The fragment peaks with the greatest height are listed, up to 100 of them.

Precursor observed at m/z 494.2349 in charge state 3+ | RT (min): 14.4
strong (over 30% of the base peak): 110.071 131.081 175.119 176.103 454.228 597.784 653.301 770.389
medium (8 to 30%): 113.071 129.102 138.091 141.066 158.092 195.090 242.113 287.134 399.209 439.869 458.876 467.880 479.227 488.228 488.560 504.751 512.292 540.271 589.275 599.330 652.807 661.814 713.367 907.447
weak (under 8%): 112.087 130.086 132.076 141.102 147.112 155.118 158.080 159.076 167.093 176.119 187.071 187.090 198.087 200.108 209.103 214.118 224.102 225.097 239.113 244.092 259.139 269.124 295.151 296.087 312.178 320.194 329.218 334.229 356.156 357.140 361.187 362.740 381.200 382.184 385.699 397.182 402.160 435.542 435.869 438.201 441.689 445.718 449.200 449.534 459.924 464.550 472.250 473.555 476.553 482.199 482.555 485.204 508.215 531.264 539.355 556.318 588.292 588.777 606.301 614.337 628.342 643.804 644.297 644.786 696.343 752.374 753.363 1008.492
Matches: {"[Carbamidomethyl]-TQDATHGNSLSHR": 0.90}
Error: +0.9 ppm | Bond coverage: 12 of 12
Peak identities: {"175.119": "y1+ +R", "312.178": "y2+ +H", "399.209": "y3+ +S", "200.108": "y3++", "512.292": "y4+ +L", "599.330": "y5+ +S", "713.367": "y6+ +N", "770.389": "y7+ +G", "385.699": "y7++", "907.447": "y8+ +H", "454.228": "y8++", "1008.492": "y9+ +T", "504.751": "y9++", "540.271": "y10++ +A", "597.784": "y11++ +D", "661.814": "y12++ +Q", "159.076": "b1+ +[Carbamidomethyl]-T", "287.134": "b2+ +Q", "402.160": "b3+ +D", "356.156": "b6++ +ATH", "441.689": "b8++ +GN", "485.204": "b9++ +S", "158.092": "y1-NH3+", "295.151": "y2-NH3+", "381.200": "y3-H2O+", "382.184": "y3-NH3+", "696.343": "y6-NH3+", "752.374": "y7-H2O+", "753.363": "y7-NH3+", "445.718": "y8-NH3++", "531.264": "y10-H2O++", "588.777": "y11-H2O++", "589.275": "y11-NH3++", "652.807": "y12-H2O++", "653.301": "y12-NH3++", "269.124": "b2-H2O+", "644.786": "b12-H2O++", "131.081": "a1+", "259.139": "a2+", "488.228": "p-H2O+++", "488.560": "p-NH3+++", "187.071": "int DA", "225.097": "int SH", "239.113": "int TH", "244.092": "int QD", "110.071": "Imm-H", "112.087": "Imm-R-NH3"}

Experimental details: The sample: method: data-dependent acquisition. The proteins were cleaved with trypsin. The method of fragmentation was HCD.